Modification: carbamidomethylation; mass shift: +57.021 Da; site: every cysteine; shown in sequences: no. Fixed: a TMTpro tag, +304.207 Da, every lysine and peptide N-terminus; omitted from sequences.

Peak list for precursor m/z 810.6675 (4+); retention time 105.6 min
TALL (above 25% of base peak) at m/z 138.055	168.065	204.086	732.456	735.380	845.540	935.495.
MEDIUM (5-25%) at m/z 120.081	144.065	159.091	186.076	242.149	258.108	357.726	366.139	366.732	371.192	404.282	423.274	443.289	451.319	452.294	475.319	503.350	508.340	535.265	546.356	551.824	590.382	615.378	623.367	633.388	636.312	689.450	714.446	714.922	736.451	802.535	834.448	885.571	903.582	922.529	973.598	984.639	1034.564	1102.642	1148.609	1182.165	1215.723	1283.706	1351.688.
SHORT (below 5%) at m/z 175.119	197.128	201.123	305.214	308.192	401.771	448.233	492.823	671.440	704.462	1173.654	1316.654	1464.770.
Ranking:
* GIASVLQELNVTVVTSLCR carrying about 876 Da of N-glycan of unsettled composition - 0.90
Precursor neutral mass: 3238.641 Da
What each peak is: 138.06 [HexNAc fragment]; 144.07 [HexNAc fragment]; 168.07 [HexNAc-2H2O]; 175.12 [y(1)]; 186.08 [HexNAc-H2O]; 201.12 [internal VT]; 204.09 [HexNAc]; 242.15 [internal LQ]; 258.11 [internal QE]; 305.21 [intact tag]; 366.14 [HexHexNAc]; 371.19 [internal LQE]; 448.23 [y(3)]; 475.32 [b(2)]; 535.27 [y(4)]; 546.36 [b(3)]; 615.38 [b(4)-H2O]; 633.39 [b(4)]; 636.31 [y(5)]; 704.46 [a(5)]; 714.45 [b(5)-H2O]; 732.46 [b(5)]; 735.38 [y(6)]; 834.45 [y(7)]; 845.54 [b(6)]; 935.50 [y(8)]; 973.60 [b(7)]; 1034.56 [y(9)]; 1102.64 [b(8)]; 1148.61 [y(10)]; 1182.17 [Y0 2+]; 1215.72 [b(9)]; 1283.71 [Y1 2+]

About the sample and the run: Sample origin: Homo sapiens. The sample was digested using trypsin. Acquired on Orbitrap Exploris 480 with HCD.